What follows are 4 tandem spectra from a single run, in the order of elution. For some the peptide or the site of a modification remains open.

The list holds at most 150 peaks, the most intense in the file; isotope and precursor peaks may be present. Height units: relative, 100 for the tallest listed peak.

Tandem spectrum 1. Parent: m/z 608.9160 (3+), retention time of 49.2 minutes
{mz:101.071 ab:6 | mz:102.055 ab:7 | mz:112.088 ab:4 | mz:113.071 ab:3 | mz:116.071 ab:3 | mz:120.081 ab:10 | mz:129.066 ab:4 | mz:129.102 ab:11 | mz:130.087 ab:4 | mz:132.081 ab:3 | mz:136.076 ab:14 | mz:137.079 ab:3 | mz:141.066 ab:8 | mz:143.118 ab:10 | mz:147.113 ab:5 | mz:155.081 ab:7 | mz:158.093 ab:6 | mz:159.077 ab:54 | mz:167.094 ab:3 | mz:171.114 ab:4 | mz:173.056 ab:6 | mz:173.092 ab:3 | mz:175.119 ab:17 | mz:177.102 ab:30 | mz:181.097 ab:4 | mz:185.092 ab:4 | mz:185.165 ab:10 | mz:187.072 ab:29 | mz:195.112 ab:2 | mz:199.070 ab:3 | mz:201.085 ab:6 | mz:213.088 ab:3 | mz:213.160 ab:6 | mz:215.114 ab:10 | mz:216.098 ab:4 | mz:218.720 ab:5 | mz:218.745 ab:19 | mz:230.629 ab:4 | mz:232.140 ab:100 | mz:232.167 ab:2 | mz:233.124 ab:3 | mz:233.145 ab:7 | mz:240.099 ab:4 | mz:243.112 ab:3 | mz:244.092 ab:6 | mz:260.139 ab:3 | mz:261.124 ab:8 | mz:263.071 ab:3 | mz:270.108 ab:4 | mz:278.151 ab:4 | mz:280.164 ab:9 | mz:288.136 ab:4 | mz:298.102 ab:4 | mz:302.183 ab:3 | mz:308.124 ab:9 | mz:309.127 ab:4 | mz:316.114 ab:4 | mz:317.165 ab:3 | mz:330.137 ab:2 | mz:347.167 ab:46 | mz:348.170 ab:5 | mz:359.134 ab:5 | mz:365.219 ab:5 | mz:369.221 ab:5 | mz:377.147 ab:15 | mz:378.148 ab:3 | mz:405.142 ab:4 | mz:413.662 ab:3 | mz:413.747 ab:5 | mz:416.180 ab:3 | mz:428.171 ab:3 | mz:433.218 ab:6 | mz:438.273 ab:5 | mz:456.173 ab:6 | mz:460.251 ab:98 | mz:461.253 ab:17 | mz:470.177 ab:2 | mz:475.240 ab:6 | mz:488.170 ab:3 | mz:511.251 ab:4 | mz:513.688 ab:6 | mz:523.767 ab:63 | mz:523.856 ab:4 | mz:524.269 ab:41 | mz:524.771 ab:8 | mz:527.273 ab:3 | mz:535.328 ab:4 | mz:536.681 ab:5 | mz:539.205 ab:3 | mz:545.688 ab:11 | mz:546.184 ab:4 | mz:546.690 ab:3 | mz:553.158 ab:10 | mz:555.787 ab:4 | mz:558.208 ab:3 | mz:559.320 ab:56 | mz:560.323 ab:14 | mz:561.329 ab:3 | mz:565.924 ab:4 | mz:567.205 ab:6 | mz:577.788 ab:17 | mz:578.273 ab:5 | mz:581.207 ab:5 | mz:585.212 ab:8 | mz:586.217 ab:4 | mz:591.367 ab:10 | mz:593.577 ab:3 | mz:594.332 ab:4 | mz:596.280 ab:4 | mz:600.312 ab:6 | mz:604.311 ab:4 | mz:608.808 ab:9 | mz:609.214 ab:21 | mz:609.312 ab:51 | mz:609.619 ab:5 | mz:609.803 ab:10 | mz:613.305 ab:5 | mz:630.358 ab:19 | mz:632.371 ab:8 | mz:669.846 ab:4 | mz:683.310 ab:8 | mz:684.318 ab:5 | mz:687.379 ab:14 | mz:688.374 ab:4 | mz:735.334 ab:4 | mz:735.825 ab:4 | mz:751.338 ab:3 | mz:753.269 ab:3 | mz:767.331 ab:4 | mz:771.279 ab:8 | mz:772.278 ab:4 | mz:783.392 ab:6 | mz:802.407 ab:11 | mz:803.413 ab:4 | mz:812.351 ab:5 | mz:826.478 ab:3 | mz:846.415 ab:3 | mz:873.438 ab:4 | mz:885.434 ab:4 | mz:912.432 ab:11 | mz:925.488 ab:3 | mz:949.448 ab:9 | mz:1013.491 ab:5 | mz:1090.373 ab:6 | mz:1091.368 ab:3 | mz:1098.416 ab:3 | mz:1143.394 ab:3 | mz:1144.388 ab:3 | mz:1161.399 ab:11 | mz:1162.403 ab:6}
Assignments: 232.140 -> y2, 460.251 -> y4, 559.320 -> y5, 159.077 -> a2, 347.167 -> y3, 187.072 -> b2, 630.358 -> y6, 461.253 -> y4 isotope, 175.119 -> y1, 560.323 -> y5 isotope, 687.379 -> y7, 802.407 -> y8, 185.165 -> int. VL-CO, 143.118 -> int. AV-CO, 215.114 -> y2-NH3, 949.448 -> y9, 280.164 -> y5 2+, 102.055 -> E immonium, 233.145 -> y2 isotope, 158.093 -> y1-NH3, 213.160 -> int. VL, 244.092 -> int. D(cam)A, 101.071 -> int. GA-CO, 201.085 -> int. AE, 173.056 -> int. DG, 348.170 -> y3 isotope, 803.413 -> y8 isotope, 216.098 -> int. D(cam)A-CO, 316.114 -> b3, 230.629 -> y4 2+, 298.102 -> b3-H2O, 112.088 -> R-NH3 immonium, 129.066 -> int. GA, 171.114 -> int. AV, 173.092 -> int. AE-CO, 263.071 -> int. M(ox)D, 561.329 -> y5 2nd isotope, 330.137 -> y3-NH3
Proposed peptide: DAEDAMD(cam)AM(ox)DGAVLDGR [30%]; or DAED(cam)AMDAM(ox)DGAVLDGR [30%]
Measured neutral mass: 1823.726 Da

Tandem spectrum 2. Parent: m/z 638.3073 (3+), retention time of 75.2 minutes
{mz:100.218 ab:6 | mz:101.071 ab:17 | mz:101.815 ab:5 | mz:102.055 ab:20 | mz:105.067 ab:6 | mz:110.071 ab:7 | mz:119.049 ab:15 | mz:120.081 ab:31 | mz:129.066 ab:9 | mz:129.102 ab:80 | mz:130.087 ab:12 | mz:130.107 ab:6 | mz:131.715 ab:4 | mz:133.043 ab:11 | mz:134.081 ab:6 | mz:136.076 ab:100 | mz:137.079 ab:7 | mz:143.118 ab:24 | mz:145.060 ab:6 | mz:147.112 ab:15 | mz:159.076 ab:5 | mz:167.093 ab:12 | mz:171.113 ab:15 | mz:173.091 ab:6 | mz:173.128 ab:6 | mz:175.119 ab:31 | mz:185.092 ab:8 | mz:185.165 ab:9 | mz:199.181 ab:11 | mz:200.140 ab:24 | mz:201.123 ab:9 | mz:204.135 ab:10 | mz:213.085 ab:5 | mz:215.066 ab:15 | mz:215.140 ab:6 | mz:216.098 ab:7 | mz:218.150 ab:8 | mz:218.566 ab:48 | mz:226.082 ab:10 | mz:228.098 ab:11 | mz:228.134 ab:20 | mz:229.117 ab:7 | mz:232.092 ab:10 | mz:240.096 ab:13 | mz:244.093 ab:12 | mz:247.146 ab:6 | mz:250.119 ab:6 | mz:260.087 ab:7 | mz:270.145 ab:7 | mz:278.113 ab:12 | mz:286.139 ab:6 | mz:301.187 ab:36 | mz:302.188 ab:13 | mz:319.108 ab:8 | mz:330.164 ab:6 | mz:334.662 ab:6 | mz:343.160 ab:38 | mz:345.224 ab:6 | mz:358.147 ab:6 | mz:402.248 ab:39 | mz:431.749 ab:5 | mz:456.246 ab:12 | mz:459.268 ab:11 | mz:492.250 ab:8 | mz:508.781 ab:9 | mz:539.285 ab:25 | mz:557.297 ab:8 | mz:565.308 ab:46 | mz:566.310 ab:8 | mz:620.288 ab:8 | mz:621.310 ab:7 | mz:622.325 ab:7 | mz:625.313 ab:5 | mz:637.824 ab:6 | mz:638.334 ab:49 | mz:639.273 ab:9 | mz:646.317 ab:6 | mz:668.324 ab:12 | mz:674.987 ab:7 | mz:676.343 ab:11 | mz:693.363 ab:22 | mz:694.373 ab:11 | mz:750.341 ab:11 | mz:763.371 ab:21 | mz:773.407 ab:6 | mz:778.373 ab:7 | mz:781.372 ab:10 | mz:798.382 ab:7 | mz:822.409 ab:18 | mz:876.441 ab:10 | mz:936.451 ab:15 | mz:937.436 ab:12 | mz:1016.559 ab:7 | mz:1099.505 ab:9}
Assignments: 136.076 -> Y immonium, 129.102 -> a1, 565.308 -> y5, 402.248 -> y4, 343.160 -> b3, 175.119 -> y1, 539.285 -> b5-H2O, 200.140 -> a2, 143.118 -> int. AV-CO, 693.363 -> y6, 228.134 -> b2, 102.055 -> E immonium, 822.409 -> y7, 101.071 -> Q immonium, 936.451 -> y8, 171.113 -> int. AV, 456.246 -> b4, 244.093 -> int. NE, 278.113 -> int. YN, 668.324 -> b6-H2O, 676.343 -> y6-NH3, 694.373 -> y6 isotope, 226.082 -> int. NE-H2O, 201.123 -> int. DL-CO, 1099.505 -> y9, 129.066 -> int. GA, 557.297 -> b5, 566.310 -> y5 isotope, 137.079 -> Y immonium isotope, 216.098 -> int. NE-CO, 229.117 -> int. DL, 130.107 -> a1 isotope, 250.119 -> int. YN-CO, 215.140 -> int. LT, 330.164 -> int. DLT, 345.224 -> y3
Proposed peptide: (cam)-VADLTEQYNEQYGAVR [55%]; or VAD(cam)LTEQYNEQYGAVR [15%]
Measured neutral mass: 1911.900 Da

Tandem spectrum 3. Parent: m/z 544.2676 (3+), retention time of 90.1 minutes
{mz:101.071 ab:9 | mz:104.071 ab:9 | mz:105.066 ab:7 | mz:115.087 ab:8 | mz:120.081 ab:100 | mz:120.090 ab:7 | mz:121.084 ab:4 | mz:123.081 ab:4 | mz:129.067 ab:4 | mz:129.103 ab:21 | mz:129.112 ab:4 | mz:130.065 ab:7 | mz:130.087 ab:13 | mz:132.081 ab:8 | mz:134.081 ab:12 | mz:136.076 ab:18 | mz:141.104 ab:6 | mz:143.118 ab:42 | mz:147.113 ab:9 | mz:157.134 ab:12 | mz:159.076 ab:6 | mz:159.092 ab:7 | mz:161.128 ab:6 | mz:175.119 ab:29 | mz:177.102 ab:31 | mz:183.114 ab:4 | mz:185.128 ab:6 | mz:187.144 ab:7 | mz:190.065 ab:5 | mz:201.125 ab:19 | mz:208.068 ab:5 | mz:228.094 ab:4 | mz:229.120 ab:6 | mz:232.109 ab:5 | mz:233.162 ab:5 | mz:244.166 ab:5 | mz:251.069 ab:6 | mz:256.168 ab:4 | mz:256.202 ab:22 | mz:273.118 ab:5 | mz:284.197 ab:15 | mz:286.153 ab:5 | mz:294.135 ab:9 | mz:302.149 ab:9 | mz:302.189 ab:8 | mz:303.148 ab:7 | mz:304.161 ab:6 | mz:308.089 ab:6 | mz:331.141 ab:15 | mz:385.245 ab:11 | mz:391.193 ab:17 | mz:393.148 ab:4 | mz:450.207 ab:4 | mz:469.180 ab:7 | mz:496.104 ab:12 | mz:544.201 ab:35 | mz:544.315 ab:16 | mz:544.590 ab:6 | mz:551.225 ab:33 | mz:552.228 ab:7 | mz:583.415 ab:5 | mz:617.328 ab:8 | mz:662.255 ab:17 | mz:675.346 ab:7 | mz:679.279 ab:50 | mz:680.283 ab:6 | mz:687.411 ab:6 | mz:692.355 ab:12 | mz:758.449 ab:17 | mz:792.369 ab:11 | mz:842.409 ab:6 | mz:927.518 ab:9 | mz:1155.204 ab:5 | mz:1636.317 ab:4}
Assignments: 120.081 -> F immonium, 679.279 -> y5, 143.118 -> a1, 551.225 -> y4, 175.119 -> y1, 256.202 -> a2, 136.076 -> Y immonium, 391.193 -> y3, 662.255 -> y5-NH3, 284.197 -> b2, 331.141 -> y5-H2O 2+, 692.355 -> b6, 792.369 -> y6, 385.245 -> b3, 101.071 -> Q immonium, 617.328 -> b5-H2O, 552.228 -> y4 isotope, 680.283 -> y5 isotope, 304.161 -> y2, 286.153 -> y2-H2O, 121.084 -> F immonium isotope, 129.112 -> R immonium
Proposed peptide: (cam)-LLTSYGFIQC(cam)SER [70%]
Measured neutral mass: 1629.781 Da

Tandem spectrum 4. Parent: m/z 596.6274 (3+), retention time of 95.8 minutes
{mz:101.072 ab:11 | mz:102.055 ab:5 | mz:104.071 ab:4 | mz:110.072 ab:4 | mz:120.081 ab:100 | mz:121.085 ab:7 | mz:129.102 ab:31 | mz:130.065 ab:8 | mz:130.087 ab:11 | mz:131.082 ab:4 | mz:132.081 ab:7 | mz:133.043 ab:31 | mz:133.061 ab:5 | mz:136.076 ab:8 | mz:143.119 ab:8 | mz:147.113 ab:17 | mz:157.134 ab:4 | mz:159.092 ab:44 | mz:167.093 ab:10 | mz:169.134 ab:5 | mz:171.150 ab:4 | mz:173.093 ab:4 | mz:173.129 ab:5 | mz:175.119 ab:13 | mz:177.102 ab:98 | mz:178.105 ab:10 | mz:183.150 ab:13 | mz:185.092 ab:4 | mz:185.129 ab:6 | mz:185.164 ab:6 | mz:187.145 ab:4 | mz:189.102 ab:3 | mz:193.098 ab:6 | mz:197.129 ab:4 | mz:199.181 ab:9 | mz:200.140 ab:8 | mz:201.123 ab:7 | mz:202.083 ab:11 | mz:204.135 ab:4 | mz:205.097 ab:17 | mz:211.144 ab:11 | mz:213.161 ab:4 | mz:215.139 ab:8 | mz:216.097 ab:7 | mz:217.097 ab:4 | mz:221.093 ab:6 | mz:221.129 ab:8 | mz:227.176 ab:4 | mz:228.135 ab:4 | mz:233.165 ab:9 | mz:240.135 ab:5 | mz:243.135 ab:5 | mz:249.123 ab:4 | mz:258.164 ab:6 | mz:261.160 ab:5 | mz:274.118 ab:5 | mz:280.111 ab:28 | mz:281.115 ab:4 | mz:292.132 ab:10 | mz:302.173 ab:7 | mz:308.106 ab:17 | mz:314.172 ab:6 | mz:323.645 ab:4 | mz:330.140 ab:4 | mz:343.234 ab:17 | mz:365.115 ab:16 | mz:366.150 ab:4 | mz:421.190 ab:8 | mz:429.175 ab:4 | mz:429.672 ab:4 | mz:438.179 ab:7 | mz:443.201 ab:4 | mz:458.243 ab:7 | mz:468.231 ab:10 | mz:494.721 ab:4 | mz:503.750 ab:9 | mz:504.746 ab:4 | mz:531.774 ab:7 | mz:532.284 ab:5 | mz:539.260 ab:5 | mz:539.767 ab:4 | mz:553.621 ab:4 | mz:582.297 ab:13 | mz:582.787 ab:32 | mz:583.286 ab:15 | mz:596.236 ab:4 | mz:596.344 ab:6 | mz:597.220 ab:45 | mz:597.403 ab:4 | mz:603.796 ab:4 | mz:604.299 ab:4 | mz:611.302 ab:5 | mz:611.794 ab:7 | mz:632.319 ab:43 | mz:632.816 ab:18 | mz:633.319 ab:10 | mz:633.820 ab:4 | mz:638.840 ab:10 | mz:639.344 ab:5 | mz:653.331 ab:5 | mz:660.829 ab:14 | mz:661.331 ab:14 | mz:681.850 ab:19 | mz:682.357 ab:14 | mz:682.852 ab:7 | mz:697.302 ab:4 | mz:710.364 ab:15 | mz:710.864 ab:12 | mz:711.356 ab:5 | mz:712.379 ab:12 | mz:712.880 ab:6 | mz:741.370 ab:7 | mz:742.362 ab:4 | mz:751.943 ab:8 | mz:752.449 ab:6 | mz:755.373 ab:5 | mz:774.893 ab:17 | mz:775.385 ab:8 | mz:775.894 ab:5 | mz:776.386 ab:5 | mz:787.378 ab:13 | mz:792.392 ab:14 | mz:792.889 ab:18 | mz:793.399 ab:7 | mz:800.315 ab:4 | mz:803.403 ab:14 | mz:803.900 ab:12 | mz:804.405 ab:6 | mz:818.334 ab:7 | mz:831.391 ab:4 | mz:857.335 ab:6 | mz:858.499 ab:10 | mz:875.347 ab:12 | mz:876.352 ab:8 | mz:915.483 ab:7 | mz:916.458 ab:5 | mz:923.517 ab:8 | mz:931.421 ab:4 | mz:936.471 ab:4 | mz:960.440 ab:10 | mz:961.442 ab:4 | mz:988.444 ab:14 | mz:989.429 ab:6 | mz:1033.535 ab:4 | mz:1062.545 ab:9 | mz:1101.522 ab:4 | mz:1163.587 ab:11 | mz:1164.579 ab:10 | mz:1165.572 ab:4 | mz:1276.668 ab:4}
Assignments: 120.081 -> F immonium, 177.102 -> a2, 133.043 -> C(cam) immonium, 129.102 -> y1-H2O, 792.889 -> y12 2+ isotope, 205.097 -> b2, 343.234 -> y3, 147.113 -> y1, 792.392 -> y12 2+, 582.297 -> y9 2+, 787.378 -> y6, 712.379 -> y11 2+, 1163.587 -> y9, 130.087 -> y1-NH3, 638.840 -> y10 2+, 178.105 -> a2 isotope, 1062.545 -> y8, 421.190 -> int. C(cam)FI, 915.483 -> y7, 531.774 -> y8 2+, 458.243 -> y7 2+, 121.085 -> F immonium isotope, 712.880 -> y11 2+ isotope, 639.344 -> y10 2+ isotope, 102.055 -> E immonium, 1276.668 -> y10
Proposed peptide: GFC(cam)FITFKE(cam)EEPVK [25%]; or GFC(cam)FITFKEE(cam)EPVK [25%]; or GFC(cam)FITFKEEE(cam)PVK [25%]
Measured neutral mass: 1786.860 Da

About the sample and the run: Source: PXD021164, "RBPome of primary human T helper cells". The specimen is from Homo sapiens. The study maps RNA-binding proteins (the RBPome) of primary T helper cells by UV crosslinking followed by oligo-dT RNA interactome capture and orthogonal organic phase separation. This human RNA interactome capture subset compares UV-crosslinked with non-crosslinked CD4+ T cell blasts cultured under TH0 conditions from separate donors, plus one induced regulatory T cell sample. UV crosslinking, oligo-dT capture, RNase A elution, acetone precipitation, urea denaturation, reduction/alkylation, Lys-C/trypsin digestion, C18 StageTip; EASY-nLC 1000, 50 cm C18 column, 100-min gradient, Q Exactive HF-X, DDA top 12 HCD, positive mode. Sample conditions: material: CD4+ T helper cells (TH0 culture); treatment: UV crosslinking; extract: oligo-dT RNA interactome capture eluate, RNase treated. The protein sample was treated with trypsin for digestion. For these spectra the fragmentation method was HCD.